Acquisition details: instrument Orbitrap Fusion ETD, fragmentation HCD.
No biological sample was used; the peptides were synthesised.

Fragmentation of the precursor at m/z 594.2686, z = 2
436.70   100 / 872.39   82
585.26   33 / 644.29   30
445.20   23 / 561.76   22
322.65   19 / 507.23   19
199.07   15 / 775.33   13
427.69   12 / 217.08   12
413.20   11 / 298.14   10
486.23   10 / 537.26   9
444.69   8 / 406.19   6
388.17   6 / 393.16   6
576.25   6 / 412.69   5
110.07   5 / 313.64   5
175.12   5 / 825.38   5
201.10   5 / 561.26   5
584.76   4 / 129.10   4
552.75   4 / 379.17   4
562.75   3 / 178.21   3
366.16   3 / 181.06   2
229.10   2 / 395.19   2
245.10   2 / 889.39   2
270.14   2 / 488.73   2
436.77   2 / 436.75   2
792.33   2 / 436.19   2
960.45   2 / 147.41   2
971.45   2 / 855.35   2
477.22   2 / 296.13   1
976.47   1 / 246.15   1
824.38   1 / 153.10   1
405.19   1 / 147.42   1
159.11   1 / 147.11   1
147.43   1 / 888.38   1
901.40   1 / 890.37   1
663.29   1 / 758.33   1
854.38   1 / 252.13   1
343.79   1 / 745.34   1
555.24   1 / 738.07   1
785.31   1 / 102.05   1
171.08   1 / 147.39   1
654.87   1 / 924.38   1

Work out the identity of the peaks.
y1 +R = 175.12, y2 +A = 246.15, y3 +C[Carbamidomethyl] = 406.19, y4 +T = 507.23, y5 +H = 644.29, y5++ = 322.65, y6 +M = 775.33, y6++ = 388.17, y7 +P = 872.39, y7++ = 436.70, y8 +V = 971.45, y8++ = 486.23, b2 +ES = 217.08, y5-H2O++ = 313.64, y6-H2O++ = 379.17, y7-NH3 = 855.35, y7-H2O++ = 427.69, y8-H2O++ = 477.22, b2-H2O = 199.07, b3-H2O = 298.14, b4-H2O = 395.19, b6-H2O = 663.29, b8-H2O = 924.38, a1 = 102.05, precursor-H2O++ = 585.26, int. PM-CO = 201.10, int. PM = 229.10, int. PMH = 366.16, imm. H = 110.07

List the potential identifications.
ESVPMHTC[Carbamidomethyl]AR, 0.99

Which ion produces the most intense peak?
m/z 436.70 = y7++; the last 7 residues (PMHTCAR), charge 2+.

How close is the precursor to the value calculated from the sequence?
Error in ppm: +0.3 (calculated m/z 594.2684).